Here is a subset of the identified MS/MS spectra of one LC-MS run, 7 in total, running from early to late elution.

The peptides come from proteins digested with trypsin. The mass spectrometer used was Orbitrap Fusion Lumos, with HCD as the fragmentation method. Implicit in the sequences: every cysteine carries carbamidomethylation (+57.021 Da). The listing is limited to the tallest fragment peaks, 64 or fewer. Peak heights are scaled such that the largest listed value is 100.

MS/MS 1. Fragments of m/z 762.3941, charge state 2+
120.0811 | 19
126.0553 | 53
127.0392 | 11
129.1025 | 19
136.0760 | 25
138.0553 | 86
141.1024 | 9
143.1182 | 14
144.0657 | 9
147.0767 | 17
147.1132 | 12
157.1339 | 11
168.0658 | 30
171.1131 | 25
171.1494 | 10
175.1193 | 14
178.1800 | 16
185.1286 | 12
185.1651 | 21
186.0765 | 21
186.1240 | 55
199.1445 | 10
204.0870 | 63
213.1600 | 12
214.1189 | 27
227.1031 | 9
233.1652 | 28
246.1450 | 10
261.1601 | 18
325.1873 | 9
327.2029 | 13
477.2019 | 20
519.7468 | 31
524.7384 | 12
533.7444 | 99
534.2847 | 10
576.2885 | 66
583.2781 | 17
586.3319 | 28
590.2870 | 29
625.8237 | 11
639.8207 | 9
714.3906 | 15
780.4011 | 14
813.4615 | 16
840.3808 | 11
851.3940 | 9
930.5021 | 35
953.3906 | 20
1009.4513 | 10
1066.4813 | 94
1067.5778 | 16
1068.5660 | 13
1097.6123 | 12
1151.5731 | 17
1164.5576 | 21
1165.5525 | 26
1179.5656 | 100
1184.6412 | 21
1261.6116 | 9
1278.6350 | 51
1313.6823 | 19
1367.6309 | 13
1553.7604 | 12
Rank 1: LPETGTHDSAGLVVAG, 85%
Fragment matches: {"147.0767": "y2+", "246.1450": "y3+", "851.3940": "b8+", "1009.4513": "b10+", "1066.4813": "b11+", "533.7444": "b11++", "1179.5656": "b12+", "590.2870": "b12++", "1278.6350": "b13+", "639.8207": "b13++", "327.2029": "y4-H2O+", "524.7384": "b11-H2O++", "1151.5731": "a12+"}

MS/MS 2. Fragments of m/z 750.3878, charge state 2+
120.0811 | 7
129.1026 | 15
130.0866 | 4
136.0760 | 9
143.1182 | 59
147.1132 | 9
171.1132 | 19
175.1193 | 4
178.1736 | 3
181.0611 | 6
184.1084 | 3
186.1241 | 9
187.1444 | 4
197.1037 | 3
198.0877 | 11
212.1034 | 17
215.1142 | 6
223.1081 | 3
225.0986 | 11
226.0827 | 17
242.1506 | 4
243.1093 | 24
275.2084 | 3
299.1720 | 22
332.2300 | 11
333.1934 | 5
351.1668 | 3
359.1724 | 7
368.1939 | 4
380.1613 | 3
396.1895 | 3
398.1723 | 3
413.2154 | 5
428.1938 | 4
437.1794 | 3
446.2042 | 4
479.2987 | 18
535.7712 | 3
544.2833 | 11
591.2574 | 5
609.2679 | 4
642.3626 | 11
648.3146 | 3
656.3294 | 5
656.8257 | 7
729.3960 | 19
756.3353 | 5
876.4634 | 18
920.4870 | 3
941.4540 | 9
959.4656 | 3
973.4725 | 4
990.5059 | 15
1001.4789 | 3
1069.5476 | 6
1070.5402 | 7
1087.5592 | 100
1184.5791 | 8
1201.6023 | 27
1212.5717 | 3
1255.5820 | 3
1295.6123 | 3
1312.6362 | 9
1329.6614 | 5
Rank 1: GIQNPNFSYFGKK, 99%
Fragment matches: {"147.1132": "y1+", "275.2084": "y2+", "332.2300": "y3+", "479.2987": "y4+", "642.3626": "y5+", "729.3960": "y6+", "876.4634": "y7+", "990.5059": "y8+", "1087.5592": "y9+", "544.2833": "y9++", "1201.6023": "y10+", "1329.6614": "y11+", "171.1132": "b2+", "299.1720": "b3+", "413.2154": "b4+", "129.1026": "y1-H2O+", "130.0866": "y1-NH3+", "973.4725": "y8-NH3+", "1069.5476": "y9-H2O+", "1070.5402": "y9-NH3+", "535.7712": "y9-NH3++", "1184.5791": "y10-NH3+", "1312.6362": "y11-NH3+", "656.3294": "y11-H2O++", "656.8257": "y11-NH3++", "396.1895": "b4-NH3+", "143.1182": "a2+", "184.1084": "internal-NP-CO", "186.1241": "internal-GK", "212.1034": "internal-NP", "215.1142": "internal-QN-CO", "242.1506": "internal-IQ", "243.1093": "internal-QN", "333.1934": "internal-FGK", "359.1724": "internal-PNF", "380.1613": "internal-FSY-H2O", "398.1723": "internal-FSY", "446.2042": "internal-PNFS", "609.2679": "internal-PNFSY", "756.3353": "internal-PNFSYF", "120.0811": "immonium F", "136.0760": "immonium Y"}

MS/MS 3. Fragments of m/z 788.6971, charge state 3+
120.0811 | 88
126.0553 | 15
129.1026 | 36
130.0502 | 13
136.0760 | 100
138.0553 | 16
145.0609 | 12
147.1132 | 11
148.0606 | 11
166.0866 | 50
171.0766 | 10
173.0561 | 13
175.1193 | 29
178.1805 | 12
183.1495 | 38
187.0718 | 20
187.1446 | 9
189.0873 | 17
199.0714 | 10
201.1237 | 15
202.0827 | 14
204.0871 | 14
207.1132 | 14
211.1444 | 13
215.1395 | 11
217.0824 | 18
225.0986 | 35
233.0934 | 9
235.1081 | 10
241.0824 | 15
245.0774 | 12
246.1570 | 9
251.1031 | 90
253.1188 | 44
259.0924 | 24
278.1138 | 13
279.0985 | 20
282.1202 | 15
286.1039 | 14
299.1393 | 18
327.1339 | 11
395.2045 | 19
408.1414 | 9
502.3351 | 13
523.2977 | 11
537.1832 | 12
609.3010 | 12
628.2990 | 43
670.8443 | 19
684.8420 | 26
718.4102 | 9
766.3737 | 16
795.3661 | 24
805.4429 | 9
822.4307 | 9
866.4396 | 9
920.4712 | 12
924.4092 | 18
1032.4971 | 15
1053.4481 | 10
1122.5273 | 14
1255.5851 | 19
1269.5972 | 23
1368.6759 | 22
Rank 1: SHGLKPMAFNDGIYYNSDTSF, 99%
Fragment matches: {"166.0866": "y1+", "253.1188": "y2+", "225.0986": "b2+", "282.1202": "b3+", "395.2045": "b4+", "523.2977": "b5+", "822.4307": "b8+", "1255.5851": "b12+", "628.2990": "b12++", "1368.6759": "b13+", "684.8420": "b13++", "766.3737": "b14++", "235.1081": "y2-H2O+", "120.0811": "immonium F", "136.0760": "immonium Y"}

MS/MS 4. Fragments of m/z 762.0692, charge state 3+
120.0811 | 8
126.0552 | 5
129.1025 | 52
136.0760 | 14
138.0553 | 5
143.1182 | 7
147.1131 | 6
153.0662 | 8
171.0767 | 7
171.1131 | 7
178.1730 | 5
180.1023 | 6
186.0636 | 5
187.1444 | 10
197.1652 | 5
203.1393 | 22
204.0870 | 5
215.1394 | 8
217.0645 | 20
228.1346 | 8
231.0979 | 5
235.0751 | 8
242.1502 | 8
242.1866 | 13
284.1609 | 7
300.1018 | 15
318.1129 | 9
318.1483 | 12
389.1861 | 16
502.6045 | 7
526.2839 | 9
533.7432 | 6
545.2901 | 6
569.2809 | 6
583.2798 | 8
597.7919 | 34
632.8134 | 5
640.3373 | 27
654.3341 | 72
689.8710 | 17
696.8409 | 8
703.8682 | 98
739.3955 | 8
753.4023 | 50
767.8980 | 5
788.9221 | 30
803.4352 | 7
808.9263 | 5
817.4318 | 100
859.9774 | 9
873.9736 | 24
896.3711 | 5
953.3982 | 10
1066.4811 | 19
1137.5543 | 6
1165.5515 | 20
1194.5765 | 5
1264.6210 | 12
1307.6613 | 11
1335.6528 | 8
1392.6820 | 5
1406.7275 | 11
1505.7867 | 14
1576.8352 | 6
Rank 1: KLPETGTHDSAGLVVAGLM(+15.99)STLA, 90%
Fragment matches: {"203.1393": "y2+", "242.1866": "b2+", "1137.5543": "b11+", "569.2809": "b11++", "1194.5765": "b12+", "597.7919": "b12++", "1307.6613": "b13+", "654.3341": "b13++", "1406.7275": "b14+", "703.8682": "b14++", "1505.7867": "b15+", "753.4023": "b15++", "1576.8352": "b16+", "788.9221": "b16++", "817.4318": "b17++", "873.9736": "b18++", "808.9263": "b17-NH3++", "143.1182": "internal-GL-CO", "171.1131": "internal-GL", "187.1444": "internal-TL-CO", "215.1394": "internal-TL", "217.0645": "internal-M(+15.99)S-H2O", "228.1346": "internal-VAG", "231.0979": "internal-ET", "235.0751": "internal-M(+15.99)S", "242.1502": "internal-AGL", "318.1483": "internal-GLM(+15.99)", "389.1861": "internal-AGLM(+15.99)"}

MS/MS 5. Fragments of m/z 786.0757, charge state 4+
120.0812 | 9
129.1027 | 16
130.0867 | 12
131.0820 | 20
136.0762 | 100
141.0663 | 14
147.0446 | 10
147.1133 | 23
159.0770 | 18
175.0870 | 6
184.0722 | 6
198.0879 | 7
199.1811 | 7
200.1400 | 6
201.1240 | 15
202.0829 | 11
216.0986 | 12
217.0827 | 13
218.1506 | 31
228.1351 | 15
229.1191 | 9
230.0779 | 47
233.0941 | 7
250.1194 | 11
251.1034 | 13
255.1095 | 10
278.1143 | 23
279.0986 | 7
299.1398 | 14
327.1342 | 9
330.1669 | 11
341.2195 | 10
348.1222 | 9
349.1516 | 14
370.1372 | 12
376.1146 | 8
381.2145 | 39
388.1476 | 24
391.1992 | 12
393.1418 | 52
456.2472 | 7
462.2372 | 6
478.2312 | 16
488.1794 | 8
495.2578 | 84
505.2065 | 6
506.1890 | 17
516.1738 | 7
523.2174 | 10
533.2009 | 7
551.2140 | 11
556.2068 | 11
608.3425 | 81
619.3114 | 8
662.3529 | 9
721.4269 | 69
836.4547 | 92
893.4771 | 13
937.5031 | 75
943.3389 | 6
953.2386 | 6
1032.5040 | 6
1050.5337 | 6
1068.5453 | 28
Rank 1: GTNDYYNDPNGNHLTESQMTDLINYAK and an iron(III) ion in place of three protons (+52.911 Da), position not fixed by the fragments, 90%
Fragment matches: {"147.1133": "y1+", "218.1506": "y2+", "381.2145": "y3+", "495.2578": "y4+", "608.3425": "y5+", "721.4269": "y6+", "836.4547": "y7+", "937.5031": "y8+", "1068.5453": "y9+", "159.0770": "b2+", "388.1476": "b4+", "551.2140": "b5+", "943.3389": "b8+", "129.1027": "y1-H2O+", "130.0867": "y1-NH3+", "200.1400": "y2-H2O+", "201.1240": "y2-NH3+", "478.2312": "y4-NH3+", "1050.5337": "y9-H2O+", "141.0663": "b2-H2O+", "255.1095": "b3-H2O+", "370.1372": "b4-H2O+", "533.2009": "b5-H2O+", "131.0820": "a2+", "523.2174": "a5+", "198.0879": "internal-TN-H2O", "202.0829": "internal-ND-CO", "216.0986": "internal-TN", "217.0827": "internal-TD", "228.1351": "internal-IN", "229.1191": "internal-DL", "230.0779": "internal-ND", "233.0941": "internal-MT", "250.1194": "internal-YN-CO", "251.1034": "internal-DY-CO", "278.1143": "internal-YN", "279.0986": "internal-DY", "299.1398": "internal-YY-CO", "327.1342": "internal-YY", "330.1669": "internal-TDL", "341.2195": "internal-LIN", "348.1222": "internal-MTD", "349.1516": "internal-NYA", "391.1992": "internal-INY", "393.1418": "internal-NDY", "456.2472": "internal-DLIN", "462.2372": "internal-INYA", "556.2068": "internal-NDYY", "136.0762": "immonium Y"}

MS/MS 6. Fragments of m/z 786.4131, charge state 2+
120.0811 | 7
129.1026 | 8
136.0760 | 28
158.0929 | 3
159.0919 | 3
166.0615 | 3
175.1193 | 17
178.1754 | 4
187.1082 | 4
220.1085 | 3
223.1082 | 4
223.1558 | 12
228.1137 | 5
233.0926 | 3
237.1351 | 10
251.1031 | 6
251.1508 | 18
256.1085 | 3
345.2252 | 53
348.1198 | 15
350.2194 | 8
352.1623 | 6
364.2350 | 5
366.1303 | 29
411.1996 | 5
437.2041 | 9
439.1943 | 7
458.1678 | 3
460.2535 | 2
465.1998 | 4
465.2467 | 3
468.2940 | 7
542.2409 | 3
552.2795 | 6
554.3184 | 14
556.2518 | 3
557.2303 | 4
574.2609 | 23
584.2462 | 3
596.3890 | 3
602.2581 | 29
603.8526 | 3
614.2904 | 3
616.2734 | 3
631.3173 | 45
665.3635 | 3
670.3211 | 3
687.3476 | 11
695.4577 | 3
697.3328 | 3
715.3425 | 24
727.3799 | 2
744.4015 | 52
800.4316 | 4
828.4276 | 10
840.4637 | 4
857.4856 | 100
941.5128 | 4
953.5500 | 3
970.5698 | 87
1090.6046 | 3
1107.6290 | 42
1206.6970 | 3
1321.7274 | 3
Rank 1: YSDVHLLLGNDGLR, 99%
Fragment matches: {"175.1193": "y1+", "345.2252": "y3+", "460.2535": "y4+", "631.3173": "y6+", "744.4015": "y7+", "857.4856": "y8+", "970.5698": "y9+", "1107.6290": "y10+", "554.3184": "y10++", "1206.6970": "y11+", "603.8526": "y11++", "1321.7274": "y12+", "251.1031": "b2+", "366.1303": "b3+", "465.1998": "b4+", "602.2581": "b5+", "715.3425": "b6+", "828.4276": "b7+", "941.5128": "b8+", "158.0929": "y1-NH3+", "614.2904": "y6-NH3+", "727.3799": "y7-NH3+", "840.4637": "y8-NH3+", "953.5500": "y9-NH3+", "1090.6046": "y10-NH3+", "233.0926": "b2-H2O+", "348.1198": "b3-H2O+", "584.2462": "b5-H2O+", "697.3328": "b6-H2O+", "223.1082": "a2+", "437.2041": "a4+", "574.2609": "a5+", "687.3476": "a6+", "800.4316": "a7+", "223.1558": "internal-HL-CO", "237.1351": "internal-VH", "251.1508": "internal-HL", "350.2194": "internal-VHL", "352.1623": "internal-DVH", "364.2350": "internal-HLL", "439.1943": "internal-SDVH", "465.2467": "internal-DVHL", "136.0760": "immonium Y"}

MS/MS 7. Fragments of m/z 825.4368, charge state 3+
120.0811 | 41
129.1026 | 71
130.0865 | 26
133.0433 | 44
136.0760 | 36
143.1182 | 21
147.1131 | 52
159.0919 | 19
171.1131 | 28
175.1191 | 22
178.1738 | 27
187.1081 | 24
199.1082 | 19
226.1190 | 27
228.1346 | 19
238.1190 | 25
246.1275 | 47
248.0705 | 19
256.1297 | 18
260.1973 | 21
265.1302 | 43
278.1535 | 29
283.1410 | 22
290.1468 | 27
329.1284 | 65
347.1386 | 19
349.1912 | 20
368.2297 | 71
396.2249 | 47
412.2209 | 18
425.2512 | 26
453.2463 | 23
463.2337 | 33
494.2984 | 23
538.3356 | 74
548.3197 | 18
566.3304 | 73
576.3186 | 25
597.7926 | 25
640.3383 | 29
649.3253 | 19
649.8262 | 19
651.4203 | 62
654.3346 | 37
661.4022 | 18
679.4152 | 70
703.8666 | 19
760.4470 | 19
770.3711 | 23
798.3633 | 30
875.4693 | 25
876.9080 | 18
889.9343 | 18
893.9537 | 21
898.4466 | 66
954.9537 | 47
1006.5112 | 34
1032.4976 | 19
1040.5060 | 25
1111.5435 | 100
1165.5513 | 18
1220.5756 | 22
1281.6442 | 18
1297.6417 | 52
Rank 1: D(-18.01)KGIGLIPTVNSPGHMDAILNAMK, 85%
Fragment matches: {"147.1131": "y1+", "278.1535": "y2+", "349.1912": "y3+", "463.2337": "y4+", "576.3186": "y5+", "760.4470": "y7+", "875.4693": "y8+", "1006.5112": "y9+", "1297.6417": "y12+", "649.3253": "y12++", "898.4466": "y17++", "226.1190": "b2+", "283.1410": "b3+", "396.2249": "b4+", "453.2463": "b5+", "566.3304": "b6+", "679.4152": "b7+", "129.1026": "y1-H2O+", "130.0865": "y1-NH3+", "889.9343": "y17-NH3++", "265.1302": "b3-H2O+", "548.3197": "b6-H2O+", "661.4022": "b7-H2O+", "368.2297": "a4+", "425.2512": "a5+", "538.3356": "a6+", "651.4203": "a7+", "228.1346": "internal-GIG", "412.2209": "internal-PTVN", "649.8262": "y12++ 13C"}